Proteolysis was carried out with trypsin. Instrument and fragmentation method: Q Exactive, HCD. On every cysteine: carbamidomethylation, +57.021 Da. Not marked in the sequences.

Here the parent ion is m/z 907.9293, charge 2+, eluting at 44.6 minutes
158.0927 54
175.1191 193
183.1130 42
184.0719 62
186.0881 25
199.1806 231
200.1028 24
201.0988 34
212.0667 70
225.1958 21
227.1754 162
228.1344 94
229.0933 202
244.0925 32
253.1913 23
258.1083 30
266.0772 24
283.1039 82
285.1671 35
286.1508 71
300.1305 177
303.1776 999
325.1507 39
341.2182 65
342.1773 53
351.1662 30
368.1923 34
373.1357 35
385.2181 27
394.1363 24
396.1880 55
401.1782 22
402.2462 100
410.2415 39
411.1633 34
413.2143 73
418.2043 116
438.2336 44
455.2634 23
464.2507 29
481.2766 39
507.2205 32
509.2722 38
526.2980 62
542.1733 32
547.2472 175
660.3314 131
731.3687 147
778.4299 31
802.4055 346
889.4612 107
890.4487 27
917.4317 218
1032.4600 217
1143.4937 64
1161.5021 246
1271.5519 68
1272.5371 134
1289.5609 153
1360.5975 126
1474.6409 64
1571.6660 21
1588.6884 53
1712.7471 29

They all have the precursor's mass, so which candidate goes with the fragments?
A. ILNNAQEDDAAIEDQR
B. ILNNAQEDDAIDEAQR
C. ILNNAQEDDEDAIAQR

A (ILNNAQEDDAAIEDQR). Matched b and y ions per candidate: 18 for A, 15 for B and 14 for C.

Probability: 0.99
Peak annotations:
- y1-NH3, 158.0927
- y1, 175.1191
- internal NA, 186.0881
- a2, 199.1806
- internal AQ, 200.1028
- internal NN-CO, 201.0988
- b2, 227.1754
- internal LN, 228.1344
- internal NN, 229.0933
- internal DQ, 244.0925
- internal QE, 258.1083
- y2-H2O, 285.1671
- y2-NH3, 286.1508
- internal NNA, 300.1305
- y2, 303.1776
- b3, 341.2182
- internal LNN, 342.1773
- internal QED, 373.1357
- y3-NH3, 401.1782
- internal LNNA, 413.2143
- y3, 418.2043
- b4-NH3, 438.2336
- b4, 455.2634
- b5-NH3, 509.2722
- b5, 526.2980
- y4, 547.2472
- y5, 660.3314
- y6, 731.3687
- y7, 802.4055
- y8, 917.4317
- y9, 1032.4600
- y10-H2O, 1143.4937
- y10, 1161.5021
- y11-H2O, 1271.5519
- y11-NH3, 1272.5371
- y11, 1289.5609
- y12, 1360.5975
- y13, 1474.6409
- y14-NH3, 1571.6660
- y14, 1588.6884